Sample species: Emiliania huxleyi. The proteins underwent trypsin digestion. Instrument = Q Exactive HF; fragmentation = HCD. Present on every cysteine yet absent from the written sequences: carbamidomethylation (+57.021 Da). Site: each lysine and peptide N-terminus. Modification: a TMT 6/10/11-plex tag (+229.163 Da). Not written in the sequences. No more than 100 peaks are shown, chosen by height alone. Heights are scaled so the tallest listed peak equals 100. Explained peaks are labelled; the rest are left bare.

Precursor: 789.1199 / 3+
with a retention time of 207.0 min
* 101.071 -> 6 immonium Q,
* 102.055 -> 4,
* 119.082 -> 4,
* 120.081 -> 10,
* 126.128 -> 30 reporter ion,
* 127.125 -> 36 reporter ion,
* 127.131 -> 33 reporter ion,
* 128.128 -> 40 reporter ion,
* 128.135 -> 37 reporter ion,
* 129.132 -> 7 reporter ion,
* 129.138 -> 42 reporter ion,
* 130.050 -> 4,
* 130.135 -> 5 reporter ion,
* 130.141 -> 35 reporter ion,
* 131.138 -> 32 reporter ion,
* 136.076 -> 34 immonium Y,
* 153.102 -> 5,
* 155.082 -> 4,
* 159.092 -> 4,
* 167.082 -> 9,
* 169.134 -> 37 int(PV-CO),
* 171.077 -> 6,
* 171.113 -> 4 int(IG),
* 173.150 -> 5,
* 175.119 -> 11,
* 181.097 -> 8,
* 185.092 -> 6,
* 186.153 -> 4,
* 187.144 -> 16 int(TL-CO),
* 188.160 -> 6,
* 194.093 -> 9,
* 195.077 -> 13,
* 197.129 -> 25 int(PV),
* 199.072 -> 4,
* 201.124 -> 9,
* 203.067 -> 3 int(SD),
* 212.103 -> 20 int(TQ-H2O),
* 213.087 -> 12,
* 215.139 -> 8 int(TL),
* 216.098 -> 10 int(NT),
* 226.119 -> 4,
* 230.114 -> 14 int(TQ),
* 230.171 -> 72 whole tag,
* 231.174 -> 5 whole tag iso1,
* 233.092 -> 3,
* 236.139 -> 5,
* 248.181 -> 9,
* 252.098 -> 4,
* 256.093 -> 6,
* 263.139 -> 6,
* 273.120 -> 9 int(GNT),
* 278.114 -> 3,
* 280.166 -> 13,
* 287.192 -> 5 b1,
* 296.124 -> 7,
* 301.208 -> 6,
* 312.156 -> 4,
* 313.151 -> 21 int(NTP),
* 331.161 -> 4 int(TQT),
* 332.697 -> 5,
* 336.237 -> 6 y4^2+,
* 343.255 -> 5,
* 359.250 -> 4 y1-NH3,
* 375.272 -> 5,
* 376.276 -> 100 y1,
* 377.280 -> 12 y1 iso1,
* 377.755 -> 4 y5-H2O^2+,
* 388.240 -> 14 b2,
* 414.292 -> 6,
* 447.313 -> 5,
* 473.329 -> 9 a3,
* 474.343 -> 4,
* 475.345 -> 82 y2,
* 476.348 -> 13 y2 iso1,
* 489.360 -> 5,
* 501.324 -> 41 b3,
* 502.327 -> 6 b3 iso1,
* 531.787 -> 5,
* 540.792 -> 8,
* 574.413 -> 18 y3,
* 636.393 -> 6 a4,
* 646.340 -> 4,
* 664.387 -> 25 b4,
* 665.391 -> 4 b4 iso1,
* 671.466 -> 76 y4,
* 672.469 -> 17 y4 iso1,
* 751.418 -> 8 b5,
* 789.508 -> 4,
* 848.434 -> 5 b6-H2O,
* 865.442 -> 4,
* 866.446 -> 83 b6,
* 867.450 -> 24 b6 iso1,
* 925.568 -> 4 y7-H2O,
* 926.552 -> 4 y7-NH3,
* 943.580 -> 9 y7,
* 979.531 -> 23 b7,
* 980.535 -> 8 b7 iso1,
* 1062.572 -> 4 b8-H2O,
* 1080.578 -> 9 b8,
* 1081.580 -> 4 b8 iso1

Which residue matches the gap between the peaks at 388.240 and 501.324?
They sit 113.084 apart, and that matches leucine or isoleucine (L/I) (residue mass 113.084).

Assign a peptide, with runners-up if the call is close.
GTLYSDITQTIGNTPVVK [99%]

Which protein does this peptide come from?
Tryptophan synthase beta chain-like PALP domain-containing protein (EHUX00137_LOCUS17614, A0A7S3SB86), residues 41 to 58 (other genes whose proteins hold it: 1).

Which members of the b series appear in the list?
b1, b2, b3, b4, b5, b6, b7 and b8.

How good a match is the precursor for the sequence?
The m/z should be 789.1175 in theory, so the error is +3.1 ppm.